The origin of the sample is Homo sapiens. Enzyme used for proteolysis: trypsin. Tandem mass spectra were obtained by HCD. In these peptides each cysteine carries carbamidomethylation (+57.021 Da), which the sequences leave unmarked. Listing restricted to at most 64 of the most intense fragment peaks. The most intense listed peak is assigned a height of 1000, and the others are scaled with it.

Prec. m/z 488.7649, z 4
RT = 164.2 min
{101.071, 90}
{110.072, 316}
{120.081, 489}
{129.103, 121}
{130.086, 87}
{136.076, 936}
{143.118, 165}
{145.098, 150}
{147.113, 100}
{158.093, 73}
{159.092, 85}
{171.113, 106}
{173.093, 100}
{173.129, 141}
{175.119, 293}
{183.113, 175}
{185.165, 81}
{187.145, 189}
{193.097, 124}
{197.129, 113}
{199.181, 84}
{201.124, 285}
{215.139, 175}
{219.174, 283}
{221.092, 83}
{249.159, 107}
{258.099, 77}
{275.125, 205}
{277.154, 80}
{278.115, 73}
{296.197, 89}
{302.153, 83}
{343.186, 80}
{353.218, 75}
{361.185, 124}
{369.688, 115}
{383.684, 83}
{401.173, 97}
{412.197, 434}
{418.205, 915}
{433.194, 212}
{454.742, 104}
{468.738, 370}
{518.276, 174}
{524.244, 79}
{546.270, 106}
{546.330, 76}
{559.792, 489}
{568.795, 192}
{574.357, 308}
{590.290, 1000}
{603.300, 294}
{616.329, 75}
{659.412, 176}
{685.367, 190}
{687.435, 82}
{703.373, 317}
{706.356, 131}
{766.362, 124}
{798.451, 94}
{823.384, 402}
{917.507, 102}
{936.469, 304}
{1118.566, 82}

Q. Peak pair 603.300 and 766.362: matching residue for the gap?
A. Gap 163.062: tyrosine (Y), residue mass 163.063.

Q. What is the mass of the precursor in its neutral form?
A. 1951.030 Da, where the mass equals 4 times (m/z − 1.00728).

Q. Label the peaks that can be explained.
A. 110.072 imm(H), 136.076 imm(Y), 143.118 internal-LG-28, 145.098 internal-TA-28, 158.093 y1-17, 171.113 internal-LG, 173.093 internal-TA, 173.129 internal-VT-28, 175.119 y1, 183.113 internal-VT-18, 187.145 internal-TL-28, 193.097 internal-GY-28, 197.129 internal-TL-18, 201.124 internal-VT, 215.139 internal-TL, 221.092 internal-GY, 275.125 b2, 278.115 internal-GYG, 302.153 b6^2, 343.186 y7-18^2, 361.185 y3, 383.684 b7^2, 412.197 b8^2, 418.205 y4, 433.194 b4, 468.738 b9^2, 518.276 b10^2, 559.792 b11-18^2, 568.795 b11^2, 590.290 y6, 603.300 b6, 616.329 b12-18^2, 685.367 y7-18, 703.373 y7, 766.362 b7, 798.451 y8-18, 823.384 b8, 917.507 y9, 936.469 b9, 1118.566 b11-18

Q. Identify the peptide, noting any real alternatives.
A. HHSALGYGLVTLLTAGGER - 0.99

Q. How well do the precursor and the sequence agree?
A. Calculated m/z 488.7642 implies an error of +1.5 ppm.

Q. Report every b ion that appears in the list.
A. b2, b4, b6, b7, b8, b9, b10 and b11.

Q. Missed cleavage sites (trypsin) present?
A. It has none.

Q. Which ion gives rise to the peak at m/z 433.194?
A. m/z 433.194, ion b4, the first 4 residues (HHSA), charge 1+.